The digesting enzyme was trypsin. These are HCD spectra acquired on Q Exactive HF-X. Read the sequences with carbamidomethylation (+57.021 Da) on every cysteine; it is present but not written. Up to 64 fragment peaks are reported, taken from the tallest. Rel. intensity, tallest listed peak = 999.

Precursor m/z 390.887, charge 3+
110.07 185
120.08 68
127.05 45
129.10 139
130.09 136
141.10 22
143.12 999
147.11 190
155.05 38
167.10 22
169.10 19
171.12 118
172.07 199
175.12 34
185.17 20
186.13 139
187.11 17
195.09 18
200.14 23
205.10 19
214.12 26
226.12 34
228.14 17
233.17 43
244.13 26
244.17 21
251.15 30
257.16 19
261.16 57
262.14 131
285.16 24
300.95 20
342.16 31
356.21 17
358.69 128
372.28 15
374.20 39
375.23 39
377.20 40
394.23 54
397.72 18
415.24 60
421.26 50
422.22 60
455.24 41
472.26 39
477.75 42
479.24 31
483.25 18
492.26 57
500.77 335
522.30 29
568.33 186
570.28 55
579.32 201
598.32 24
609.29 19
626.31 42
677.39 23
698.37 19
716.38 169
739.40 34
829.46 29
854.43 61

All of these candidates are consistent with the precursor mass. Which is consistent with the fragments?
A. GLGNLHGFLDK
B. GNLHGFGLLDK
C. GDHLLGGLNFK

Answer: A
Series b and y, matched ions: 13 for A, 10 for B and 1 for C.

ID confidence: high
Peak identities:
110.07 Imm-H
120.08 Imm-F
129.10 y1-H2O
130.09 y1-NH3
143.12 a2
147.11 y1
167.10 internal HG-CO
171.12 b2
172.07 internal GN
195.09 internal HG
200.14 a3
205.10 internal GF
228.14 b3
233.17 internal FL-CO
244.13 y2-H2O
251.15 internal LH
261.16 internal FL
262.14 y2
285.16 internal LGN
342.16 internal HGF
358.69 y6++
375.23 y3
415.24 y7++
422.22 internal GNLH
455.24 internal LHGF
472.26 y8++
492.26 y9-NH3++
500.77 y9++
522.30 y4
579.32 y5
698.37 y6-H2O
716.38 y6
829.46 y7